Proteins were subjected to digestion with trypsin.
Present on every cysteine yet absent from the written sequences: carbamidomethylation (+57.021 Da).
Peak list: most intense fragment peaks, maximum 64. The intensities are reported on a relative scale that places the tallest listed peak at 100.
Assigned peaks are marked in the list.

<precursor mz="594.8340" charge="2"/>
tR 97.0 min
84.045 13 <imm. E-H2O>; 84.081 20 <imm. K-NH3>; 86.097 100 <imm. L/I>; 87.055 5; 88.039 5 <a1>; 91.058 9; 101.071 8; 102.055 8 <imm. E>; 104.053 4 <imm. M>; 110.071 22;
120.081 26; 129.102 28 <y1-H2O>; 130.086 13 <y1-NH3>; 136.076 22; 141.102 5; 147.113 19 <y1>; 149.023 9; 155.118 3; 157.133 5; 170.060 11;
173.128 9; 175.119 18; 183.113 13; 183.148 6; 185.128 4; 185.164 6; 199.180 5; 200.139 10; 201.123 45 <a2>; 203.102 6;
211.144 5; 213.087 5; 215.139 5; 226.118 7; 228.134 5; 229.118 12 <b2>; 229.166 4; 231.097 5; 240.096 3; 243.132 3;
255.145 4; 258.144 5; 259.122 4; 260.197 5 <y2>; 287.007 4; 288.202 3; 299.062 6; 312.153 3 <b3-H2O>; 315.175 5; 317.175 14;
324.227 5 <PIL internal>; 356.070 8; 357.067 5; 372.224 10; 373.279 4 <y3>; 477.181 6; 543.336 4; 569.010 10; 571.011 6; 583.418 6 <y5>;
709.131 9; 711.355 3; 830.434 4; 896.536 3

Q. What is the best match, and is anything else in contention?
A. DLTEM[Oxidation]PILIK, 0.90

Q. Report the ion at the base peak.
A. The peak at m/z 86.097 is the ion imm. L/I, which here means the immonium ion of leucine or isoleucine.

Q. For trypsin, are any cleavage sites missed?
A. No missed cleavages.